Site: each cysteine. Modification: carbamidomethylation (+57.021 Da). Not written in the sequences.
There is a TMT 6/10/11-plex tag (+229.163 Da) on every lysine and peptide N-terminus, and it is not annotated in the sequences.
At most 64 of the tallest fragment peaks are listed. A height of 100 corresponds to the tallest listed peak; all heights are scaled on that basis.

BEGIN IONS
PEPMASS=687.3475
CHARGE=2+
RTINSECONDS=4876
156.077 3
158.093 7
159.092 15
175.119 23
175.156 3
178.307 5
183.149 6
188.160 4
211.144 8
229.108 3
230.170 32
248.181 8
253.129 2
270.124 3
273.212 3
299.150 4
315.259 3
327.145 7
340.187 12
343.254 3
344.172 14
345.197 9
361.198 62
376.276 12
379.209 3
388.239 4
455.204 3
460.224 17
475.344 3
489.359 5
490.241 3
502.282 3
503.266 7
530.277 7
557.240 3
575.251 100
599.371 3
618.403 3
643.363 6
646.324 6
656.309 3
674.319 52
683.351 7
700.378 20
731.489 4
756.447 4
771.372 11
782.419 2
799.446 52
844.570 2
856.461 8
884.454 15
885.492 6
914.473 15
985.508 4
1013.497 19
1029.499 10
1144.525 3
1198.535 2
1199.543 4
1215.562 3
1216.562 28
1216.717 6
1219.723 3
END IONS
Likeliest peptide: DDDVPLEWR, 99%
Monoisotopic mass: 1372.6826 Da | Precursor mass error: -1.6 ppm | Backbone bonds with an ion: 8 of 8 | Order taken from the database: none
What each peak is: 575.251 = b3 | 361.198 = y2 | 674.319 = b4 | 799.446 = y6 | 230.170 = whole tag | 175.119 = y1 | 700.378 = y5 | 1013.497 = b7 | 460.224 = b2 | 884.454 = b6 | 159.092 = Imm-W | 914.473 = y7 | 344.172 = y2-NH3 | 340.187 = int PLE | 771.372 = b5 | 1029.499 = y8 | 345.197 = b1 | 856.461 = a6 | 211.144 = int PL | 683.351 = y5-NH3 | 158.093 = y1-NH3 | 183.149 = int PL-CO | 646.324 = a4 | 985.508 = a7 | 490.241 = y3 | 557.240 = b3-H2O | 656.309 = b4-H2O | 782.419 = y6-NH3

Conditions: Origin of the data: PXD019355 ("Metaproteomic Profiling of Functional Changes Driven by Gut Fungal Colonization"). The sample was prepared from Mus musculus. Sample details: material: jejunal tissue. Proteolytic enzyme: trypsin. Acquired on Orbitrap Fusion Lumos with HCD.